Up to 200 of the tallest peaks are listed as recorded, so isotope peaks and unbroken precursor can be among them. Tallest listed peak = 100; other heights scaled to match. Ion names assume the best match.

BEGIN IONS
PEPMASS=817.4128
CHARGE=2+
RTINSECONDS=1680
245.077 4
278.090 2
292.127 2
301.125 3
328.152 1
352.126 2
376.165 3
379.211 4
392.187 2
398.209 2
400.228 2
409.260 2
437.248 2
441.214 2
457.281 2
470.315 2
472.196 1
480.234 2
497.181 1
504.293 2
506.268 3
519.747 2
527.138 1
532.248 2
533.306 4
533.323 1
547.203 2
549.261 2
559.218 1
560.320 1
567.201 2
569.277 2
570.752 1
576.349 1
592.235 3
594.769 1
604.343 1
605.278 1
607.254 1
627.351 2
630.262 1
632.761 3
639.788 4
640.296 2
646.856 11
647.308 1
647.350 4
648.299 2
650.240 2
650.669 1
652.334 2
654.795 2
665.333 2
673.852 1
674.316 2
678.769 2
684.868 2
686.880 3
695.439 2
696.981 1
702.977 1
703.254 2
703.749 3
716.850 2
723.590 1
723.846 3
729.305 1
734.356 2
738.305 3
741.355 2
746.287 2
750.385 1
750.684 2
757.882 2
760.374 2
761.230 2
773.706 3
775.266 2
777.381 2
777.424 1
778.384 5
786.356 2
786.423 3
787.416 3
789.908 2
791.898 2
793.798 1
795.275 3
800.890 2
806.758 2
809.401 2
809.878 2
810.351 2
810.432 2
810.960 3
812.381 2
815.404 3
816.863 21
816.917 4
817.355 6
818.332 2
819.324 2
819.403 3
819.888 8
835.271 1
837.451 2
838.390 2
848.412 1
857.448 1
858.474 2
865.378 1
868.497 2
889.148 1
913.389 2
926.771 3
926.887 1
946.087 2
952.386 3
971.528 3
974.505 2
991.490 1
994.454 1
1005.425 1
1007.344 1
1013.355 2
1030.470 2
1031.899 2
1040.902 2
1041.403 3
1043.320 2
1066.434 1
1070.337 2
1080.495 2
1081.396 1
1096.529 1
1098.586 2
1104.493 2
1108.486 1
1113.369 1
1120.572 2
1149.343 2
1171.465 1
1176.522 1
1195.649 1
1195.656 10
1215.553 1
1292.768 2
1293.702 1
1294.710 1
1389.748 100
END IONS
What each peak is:
- 560.320: y5
- 786.423: y7
- 857.448: y8
- 1098.586: y10
- 1195.656: y11
- 646.856: y12 2+
- 1389.748: y13
- 245.077: b2
- 777.381: b7
- 848.412: b8
- 686.880: y13-NH3 2+
- 1215.553: b12-NH3
Assignment: DEPPPQIAPESAQVR
Match confidence: 90%
Lower-ranked matches: none
Modifications: none; Chemical formula: C70H112N20O25; Calculated monoisotopic mass: 1632.8107 Da; Protein match: Helix-turn-helix DNA-binding protein RodZ (rodZ, A0A0H3C4V7); Neutral mass: 1632.811 Da

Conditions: Sampled organism(s): Caulobacter vibrioides NA1000. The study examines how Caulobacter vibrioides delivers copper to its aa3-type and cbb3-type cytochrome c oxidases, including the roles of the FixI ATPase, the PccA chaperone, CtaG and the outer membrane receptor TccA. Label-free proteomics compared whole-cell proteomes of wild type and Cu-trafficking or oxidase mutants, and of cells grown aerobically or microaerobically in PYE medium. Conditions of this sample: strain: NA1000; material: whole cells. Proteins were digested with trypsin. The mass spectrometer was timsTOF Pro.